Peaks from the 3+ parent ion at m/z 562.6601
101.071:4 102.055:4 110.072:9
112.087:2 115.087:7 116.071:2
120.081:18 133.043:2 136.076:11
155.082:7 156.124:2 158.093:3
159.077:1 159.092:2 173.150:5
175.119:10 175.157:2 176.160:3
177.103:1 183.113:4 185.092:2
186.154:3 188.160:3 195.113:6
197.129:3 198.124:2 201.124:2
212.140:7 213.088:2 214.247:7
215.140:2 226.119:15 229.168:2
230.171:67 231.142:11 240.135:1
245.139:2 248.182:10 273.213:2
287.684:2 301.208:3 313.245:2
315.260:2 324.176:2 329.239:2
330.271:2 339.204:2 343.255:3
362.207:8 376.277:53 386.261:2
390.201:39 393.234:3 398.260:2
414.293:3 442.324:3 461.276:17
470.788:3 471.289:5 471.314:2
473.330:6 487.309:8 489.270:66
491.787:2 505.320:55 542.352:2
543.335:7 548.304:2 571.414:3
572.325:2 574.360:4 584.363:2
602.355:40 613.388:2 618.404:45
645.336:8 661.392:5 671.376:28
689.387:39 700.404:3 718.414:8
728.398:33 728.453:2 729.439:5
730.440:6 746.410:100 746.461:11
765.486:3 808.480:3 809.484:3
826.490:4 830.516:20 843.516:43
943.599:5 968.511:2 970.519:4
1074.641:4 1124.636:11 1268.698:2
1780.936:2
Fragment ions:
  376.277 y1+
  505.320 y2+
  618.404 y3+
  746.461 y4+
  843.516 y5+
  470.788 y6++
  390.201 b1+
  489.270 b2+
  602.355 b3+
  689.387 b4+
  746.410 b5+
  487.309 y2-H2O+
  728.453 y4-H2O+
  729.439 y4-NH3+
  826.490 y5-NH3+
  671.376 b4-H2O+
  728.398 b5-H2O+
  362.207 a1+
  461.276 a2+
  574.360 a3+
  661.392 a4+
  718.414 a5+
  155.082 int. GP
  183.113 int. LS-H2O
  195.113 int. PP
  198.124 int. PQ-CO
  201.124 int. LS
  226.119 int. PQ
  339.204 int. PQL
  101.071 imm Q
  102.055 imm E
  133.043 imm C(cam)
  230.171 whole tag
Hits:
1) [TMT6plex]-C[Carbamidomethyl]VLSGPPQLEK[TMT6plex]: 99%
Modifications: a TMT 6/10/11-plex tag on the N-terminus, carbamidomethylation on C1 and a TMT 6/10/11-plex tag on K11
Monoisotopic mass: 1684.9588 Da
Error: -0.2 ppm
Matched intensity: 72%
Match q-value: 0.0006

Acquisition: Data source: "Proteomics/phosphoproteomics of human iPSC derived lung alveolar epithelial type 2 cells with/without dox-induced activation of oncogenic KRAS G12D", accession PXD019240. The sample analysed here came from Homo sapiens. The sample: strain: iPSC line with NKX2-1 GFP and SFTPC tdTomato reporters; material: iPSC-derived alveolar epithelial type 2 cells; genotype: doxycycline-inducible KRAS G12D in AAVS1; extract: whole proteome; tmt mix: doxycycline vs vehicle. The protease used was trypsin. Tandem mass spectra were obtained on Q Exactive HF-X. The peak lists were processed by MaxQuant, which moves fragments of known charge to their 1+ m/z.